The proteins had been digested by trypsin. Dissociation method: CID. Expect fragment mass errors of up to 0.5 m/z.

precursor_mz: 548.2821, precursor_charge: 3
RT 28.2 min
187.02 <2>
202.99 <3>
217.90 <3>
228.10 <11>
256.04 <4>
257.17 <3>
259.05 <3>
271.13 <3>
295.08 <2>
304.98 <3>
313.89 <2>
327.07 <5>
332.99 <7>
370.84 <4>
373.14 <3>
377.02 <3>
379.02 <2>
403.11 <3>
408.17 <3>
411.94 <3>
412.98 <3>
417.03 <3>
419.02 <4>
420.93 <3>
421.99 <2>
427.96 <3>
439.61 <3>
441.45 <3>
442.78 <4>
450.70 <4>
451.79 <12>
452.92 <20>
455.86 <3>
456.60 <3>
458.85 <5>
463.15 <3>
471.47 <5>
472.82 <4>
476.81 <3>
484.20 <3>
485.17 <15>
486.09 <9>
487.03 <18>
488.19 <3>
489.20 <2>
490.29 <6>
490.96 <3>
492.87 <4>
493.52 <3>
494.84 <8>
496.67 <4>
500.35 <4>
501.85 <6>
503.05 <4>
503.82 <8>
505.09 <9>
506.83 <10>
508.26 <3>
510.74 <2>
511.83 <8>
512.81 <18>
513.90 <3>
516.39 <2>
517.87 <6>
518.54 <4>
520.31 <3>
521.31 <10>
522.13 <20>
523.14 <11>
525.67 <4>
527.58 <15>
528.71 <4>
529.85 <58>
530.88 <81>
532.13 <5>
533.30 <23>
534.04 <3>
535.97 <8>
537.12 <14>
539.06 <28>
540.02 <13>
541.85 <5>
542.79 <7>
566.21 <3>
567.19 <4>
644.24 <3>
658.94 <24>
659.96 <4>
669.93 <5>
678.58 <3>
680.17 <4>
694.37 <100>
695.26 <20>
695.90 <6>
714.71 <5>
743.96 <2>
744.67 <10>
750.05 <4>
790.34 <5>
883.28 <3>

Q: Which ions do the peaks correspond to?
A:
- y5, 644.24
- y9++, 529.85
- y12++, 658.94
- y13++, 694.37
- y9-H2O++, 521.31
- a2, 228.10

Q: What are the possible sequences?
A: (cam)-VVAGSLRGDSHSSWK [0.85]; alternatively none of these [0.15]

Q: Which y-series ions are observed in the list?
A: y5, y9, y12 and y13.